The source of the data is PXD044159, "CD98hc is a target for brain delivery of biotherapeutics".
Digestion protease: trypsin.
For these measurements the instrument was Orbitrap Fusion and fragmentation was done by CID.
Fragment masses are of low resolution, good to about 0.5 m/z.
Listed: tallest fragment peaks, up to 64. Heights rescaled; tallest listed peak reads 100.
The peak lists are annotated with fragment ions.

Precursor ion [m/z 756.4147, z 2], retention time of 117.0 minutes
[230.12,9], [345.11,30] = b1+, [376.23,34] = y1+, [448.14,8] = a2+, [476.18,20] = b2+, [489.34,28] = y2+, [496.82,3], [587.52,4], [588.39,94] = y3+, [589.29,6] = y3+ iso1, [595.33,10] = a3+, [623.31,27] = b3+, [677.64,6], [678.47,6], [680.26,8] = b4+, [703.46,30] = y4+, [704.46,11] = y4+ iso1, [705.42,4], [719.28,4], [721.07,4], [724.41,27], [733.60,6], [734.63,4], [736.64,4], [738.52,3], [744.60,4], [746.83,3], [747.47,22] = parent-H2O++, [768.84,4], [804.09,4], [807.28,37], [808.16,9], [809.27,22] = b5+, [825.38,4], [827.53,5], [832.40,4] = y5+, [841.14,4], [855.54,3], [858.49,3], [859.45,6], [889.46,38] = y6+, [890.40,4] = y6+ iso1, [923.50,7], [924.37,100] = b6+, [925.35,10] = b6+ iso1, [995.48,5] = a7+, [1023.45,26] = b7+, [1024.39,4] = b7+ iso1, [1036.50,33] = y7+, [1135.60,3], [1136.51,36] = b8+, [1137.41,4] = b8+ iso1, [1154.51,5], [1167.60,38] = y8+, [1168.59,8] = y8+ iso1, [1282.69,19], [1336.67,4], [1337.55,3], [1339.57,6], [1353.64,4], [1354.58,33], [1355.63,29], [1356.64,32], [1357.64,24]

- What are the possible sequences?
  [TMT6plex]-DMFGEDVLK[TMT6plex] (prob. 0.99)

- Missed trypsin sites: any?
  Count: 0.